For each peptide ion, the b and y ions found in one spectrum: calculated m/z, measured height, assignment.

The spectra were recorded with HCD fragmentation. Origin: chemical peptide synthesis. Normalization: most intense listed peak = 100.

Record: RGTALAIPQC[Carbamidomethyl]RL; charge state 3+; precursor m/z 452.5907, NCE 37
132.102	27	y1
288.203	3	y2
337.176	14	y5++
386.215	12	b4
448.234	11	y3
499.299	31	b5
521.297	10	y9++
570.336	100	b6
576.292	25	y4
673.345	85	y5
683.420	6	b7

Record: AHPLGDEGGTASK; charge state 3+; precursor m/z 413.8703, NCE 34
147.113	80	y1
209.103	100	b2
234.145	63	y2
305.182	61	y3
406.230	11	y4
419.240	11	b4
463.251	25	y5
476.262	10	b5
520.273	73	y6
591.289	48	b6

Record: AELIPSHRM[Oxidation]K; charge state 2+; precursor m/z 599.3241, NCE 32
147.113	4	y1
201.087	49	b2
294.148	1	y2
314.171	86	b3
386.200	36	y6++
427.255	6	b4
442.742	9	y7++
450.249	2	y3
499.284	3	y8++
526.271	1	b9++
563.805	2	y9++
587.308	2	y4
674.340	5	y5
771.393	100	y6
884.477	5	y7
904.500	1	b8
997.561	2	y8

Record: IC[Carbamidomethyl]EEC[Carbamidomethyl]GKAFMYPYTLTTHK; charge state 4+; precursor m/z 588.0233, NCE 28
147.113	12	y1
274.122	29	b2
284.172	13	y2
300.179	10	y5++
350.703	17	y6++
385.219	14	y3
403.165	7	b3
439.181	3	b7++
474.699	3	b8++
480.761	100	y8++
486.267	49	y4
532.207	7	b4
548.234	26	b9++
553.285	6	y14+++
562.293	22	y9++
599.351	45	y5
613.754	34	b10++
692.657	12	y17+++
695.285	41	b11++
700.399	92	y6
743.812	8	b12++
746.001	28	y18+++
863.462	35	y7
948.391	5	b8
960.515	60	y8
1095.460	9	b9
1123.578	4	y9
1226.500	14	b10
1389.564	6	b11

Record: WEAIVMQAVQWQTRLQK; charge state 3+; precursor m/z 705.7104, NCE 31
147.113	16	y1
275.171	3	y2
316.129	49	b2
387.166	36	b3
388.255	4	y3
500.250	3	b4
544.357	3	y4
629.357	8	y10++
645.404	11	y5
693.386	16	y11++
758.906	33	y12++
773.463	15	y6
808.440	60	y13++
864.983	33	y14++
900.501	100	y15++
959.542	27	y7
965.022	28	y16++
985.009	7	b16++
1087.601	27	y8
1186.669	16	y9
1257.706	16	y10
1385.765	9	y11

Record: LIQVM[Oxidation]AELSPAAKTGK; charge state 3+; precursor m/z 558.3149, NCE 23
147.113	2	y1
204.134	1	y2
227.175	39	b2
305.182	1	y3
336.706	18	y7++
355.234	11	b3
380.222	6	y8++
436.764	3	y9++
454.302	3	b4
536.803	5	y11++
575.351	1	y6
601.338	2	b5
610.321	11	y12++
659.855	31	y13++
672.404	13	y7
723.885	100	y14++
735.405	1	b14++
780.427	12	y15++
801.417	5	b7
872.520	2	y9
914.502	2	b8
1001.534	2	b9